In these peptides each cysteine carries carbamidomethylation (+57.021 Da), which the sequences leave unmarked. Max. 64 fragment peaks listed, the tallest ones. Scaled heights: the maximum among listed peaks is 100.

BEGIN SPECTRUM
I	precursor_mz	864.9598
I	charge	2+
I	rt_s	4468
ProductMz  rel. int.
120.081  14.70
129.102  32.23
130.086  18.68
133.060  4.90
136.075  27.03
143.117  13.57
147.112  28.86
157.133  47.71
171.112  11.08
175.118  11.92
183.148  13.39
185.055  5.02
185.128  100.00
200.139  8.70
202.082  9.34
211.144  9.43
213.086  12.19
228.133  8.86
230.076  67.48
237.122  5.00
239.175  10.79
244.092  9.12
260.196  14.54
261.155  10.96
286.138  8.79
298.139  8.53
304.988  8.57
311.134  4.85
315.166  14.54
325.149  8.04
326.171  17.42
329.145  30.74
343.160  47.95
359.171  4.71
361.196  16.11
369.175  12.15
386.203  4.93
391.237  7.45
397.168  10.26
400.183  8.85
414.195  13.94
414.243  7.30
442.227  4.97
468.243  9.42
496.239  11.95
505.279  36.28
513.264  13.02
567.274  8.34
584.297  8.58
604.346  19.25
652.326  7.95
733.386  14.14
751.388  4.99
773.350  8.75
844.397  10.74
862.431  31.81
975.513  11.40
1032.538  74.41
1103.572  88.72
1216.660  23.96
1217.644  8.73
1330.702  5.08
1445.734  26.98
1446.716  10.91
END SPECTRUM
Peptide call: LAVN(+0.98)NIAGIEEVNMIK
Probability: 0.90
Also possible: LAVNN(+0.98)IAGIEEVNMIK, probability 0.05
Too few site-determining ions to place the modification firmly.
Modified residues: deamidation on N4
Bond coverage: 14 of 15
Residues the ladder does not order: L1-A2
Marked peaks (top candidate):
147.112,y1
260.196,y2
391.237,y3
505.279,y4
604.346,y5
733.386,y6
862.431,y7
975.513,y8
1032.538,y9
1103.572,y10
1216.660,y11
1330.702,y12
1445.734,y13
185.128,b2
513.264,b5
129.102,y1-H2O
130.086,y1-NH3
496.239,b5-NH3
157.133,a2
143.117,int. AV-CO
171.112,int. AV
200.139,int. NI-CO
202.082,int. N(+0.98)N-CO
228.133,int. NI
230.076,int. N(+0.98)N
286.138,int. AVN(+0.98)
329.145,int. VN(+0.98)N
343.160,int. N(+0.98)NI
359.171,int. NMI
400.183,int. AVN(+0.98)N
414.195,int. N(+0.98)NIA
442.227,int. VN(+0.98)NI

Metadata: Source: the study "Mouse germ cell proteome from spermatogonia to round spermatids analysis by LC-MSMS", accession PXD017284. The sample derives from Mus musculus. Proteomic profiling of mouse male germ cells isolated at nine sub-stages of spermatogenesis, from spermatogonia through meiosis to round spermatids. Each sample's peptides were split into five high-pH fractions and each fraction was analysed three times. Recorded for this sample: material: male germ cells; fraction: fraction 2. Enzyme: trypsin. Run on Q Exactive HF, fragmented with HCD.